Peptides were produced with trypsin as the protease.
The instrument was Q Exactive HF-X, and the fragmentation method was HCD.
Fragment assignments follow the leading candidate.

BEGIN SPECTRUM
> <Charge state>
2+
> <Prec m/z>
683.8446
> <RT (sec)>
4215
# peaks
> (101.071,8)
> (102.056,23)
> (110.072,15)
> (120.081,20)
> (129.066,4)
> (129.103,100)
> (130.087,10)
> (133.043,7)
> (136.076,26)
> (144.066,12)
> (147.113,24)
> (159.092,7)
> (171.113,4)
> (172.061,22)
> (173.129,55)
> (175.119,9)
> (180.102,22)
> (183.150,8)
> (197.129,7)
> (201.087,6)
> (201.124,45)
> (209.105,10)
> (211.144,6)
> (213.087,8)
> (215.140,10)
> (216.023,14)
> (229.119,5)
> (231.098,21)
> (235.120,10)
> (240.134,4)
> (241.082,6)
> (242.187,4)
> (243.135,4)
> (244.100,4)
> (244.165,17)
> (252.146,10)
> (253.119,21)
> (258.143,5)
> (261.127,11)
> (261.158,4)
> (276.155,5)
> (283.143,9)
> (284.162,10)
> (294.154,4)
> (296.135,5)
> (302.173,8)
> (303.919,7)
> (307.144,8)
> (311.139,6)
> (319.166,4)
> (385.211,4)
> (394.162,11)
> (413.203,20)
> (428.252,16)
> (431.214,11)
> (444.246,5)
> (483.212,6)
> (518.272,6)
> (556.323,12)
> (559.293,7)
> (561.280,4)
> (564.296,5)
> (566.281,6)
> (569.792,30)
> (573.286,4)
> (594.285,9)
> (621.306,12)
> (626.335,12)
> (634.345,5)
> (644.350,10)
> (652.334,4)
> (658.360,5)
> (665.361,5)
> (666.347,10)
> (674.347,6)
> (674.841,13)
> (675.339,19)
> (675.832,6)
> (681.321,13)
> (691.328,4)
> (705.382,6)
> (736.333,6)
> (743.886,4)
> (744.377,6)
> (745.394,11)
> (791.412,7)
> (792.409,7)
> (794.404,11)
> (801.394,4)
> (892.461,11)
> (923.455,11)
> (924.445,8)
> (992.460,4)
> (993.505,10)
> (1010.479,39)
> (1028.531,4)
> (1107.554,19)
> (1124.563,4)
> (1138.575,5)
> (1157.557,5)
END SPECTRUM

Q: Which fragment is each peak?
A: 147.113 y1 +K | 276.155 y2 +E | 594.285 y5 +GNF | 681.321 y6 +S | 794.404 y7 +L | 923.455 y8 +E | 1010.479 y9 +S | 1138.575 y10 +K | 569.792 y10²⁺ | 626.335 y11²⁺ +L | 229.119 b2 +DL | 444.246 b4 +KS | 573.286 b5 +E | 129.103 y1-H2O | 130.087 y1-NH3 | 258.143 y2-H2O | 992.460 y9-H2O | 561.280 y10-NH3²⁺ | 201.124 a2 | 674.841 prec-H2O²⁺ | 675.339 prec-NH3²⁺ | 102.056 immonium E | 120.081 immonium F

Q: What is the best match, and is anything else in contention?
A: DLKSELSGNFEK
Match confidence: 0.99
Likely co-fragmented peptide: IM(ox)NTFSVMPSPK, 2+, precursor 684.34. Ions: 244.165 y2 | 261.127 b2 | 428.252 y4 | 559.293 y5 | 658.360 y6 | 745.394 y7 | 892.461 y8 | 993.505 y9 | 1107.554 y10